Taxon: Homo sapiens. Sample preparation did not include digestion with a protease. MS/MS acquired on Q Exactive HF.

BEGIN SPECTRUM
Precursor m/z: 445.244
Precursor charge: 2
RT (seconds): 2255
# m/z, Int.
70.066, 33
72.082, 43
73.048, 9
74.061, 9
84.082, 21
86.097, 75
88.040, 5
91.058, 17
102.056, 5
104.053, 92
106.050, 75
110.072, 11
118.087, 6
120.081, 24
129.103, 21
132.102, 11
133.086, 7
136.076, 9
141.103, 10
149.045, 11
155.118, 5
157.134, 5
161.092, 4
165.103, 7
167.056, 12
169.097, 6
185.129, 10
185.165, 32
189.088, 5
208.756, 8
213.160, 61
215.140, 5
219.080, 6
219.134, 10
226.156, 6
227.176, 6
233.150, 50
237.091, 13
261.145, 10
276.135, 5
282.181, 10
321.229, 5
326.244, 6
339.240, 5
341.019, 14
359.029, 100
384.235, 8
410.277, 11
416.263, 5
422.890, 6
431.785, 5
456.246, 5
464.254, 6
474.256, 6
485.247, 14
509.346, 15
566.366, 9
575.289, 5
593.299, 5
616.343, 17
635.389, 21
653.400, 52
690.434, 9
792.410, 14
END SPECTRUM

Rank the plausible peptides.
KPIAVGSMS (0.99)

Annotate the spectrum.
70.066 P immonium
72.082 V immonium
84.082 K-NH3 immonium
86.097 L/I immonium
88.040 y1-H2O
104.053 M immonium
106.050 y1
157.134 internal-IA-CO
185.129 internal-IA
219.080 y2-H2O
226.156 b2
237.091 y2
282.181 internal-PIA
321.229 b3-H2O
339.240 b3
410.277 b4
509.346 b5
566.366 b6
635.389 b7-H2O
653.400 b7